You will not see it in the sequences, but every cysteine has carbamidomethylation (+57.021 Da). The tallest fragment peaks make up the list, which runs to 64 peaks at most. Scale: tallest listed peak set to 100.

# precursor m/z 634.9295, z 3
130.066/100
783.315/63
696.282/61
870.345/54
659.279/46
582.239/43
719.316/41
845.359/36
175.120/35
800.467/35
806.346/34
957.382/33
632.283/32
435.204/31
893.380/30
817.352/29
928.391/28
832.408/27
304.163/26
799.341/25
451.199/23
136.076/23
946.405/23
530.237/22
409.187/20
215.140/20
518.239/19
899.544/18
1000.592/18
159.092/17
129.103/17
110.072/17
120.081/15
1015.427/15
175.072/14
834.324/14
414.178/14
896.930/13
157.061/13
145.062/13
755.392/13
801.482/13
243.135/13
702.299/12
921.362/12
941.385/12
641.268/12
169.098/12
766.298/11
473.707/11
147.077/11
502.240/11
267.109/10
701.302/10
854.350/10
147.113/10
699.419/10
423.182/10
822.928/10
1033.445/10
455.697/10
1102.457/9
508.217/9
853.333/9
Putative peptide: SGTFHEWTSSSNMM(ox)ER - 0.65; or SGTFHEWTSSSNM(ox)MER - 0.30
Organism: Homo sapiens
Matched peaks (first sequence):
- y1, 175.12
- y2, 304.16
- y3, 451.20
- y4, 582.24
- y5, 696.28
- y6, 783.32
- y7, 870.35
- y8, 957.38
- b2, 145.06
- b5, 530.24
- b6, 659.28
- b7, 845.36
- b7++, 423.18
- b8, 946.41
- b8++, 473.71
- b9, 1033.45
- y4-CH4SO, 518.24
- y5-CH4SO, 632.28
- y6-CH4SO, 719.32
- y7-CH4SO, 806.35
- y8-CH4SO, 893.38
- b6-H2O, 641.27
- b7-H2O++, 414.18
- b8-H2O, 928.39
- b9-H2O, 1015.43
- b9-H2O++, 508.22
- b10-H2O, 1102.46
- a5, 502.24
- int. SS-CO, 147.08
- int. SS-H2O, 157.06
- int. SS, 175.07
- int. HE, 267.11
- immonium H, 110.07
- immonium F, 120.08
- immonium W, 159.09

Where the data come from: Species: Homo sapiens. Fragmentation type: HCD.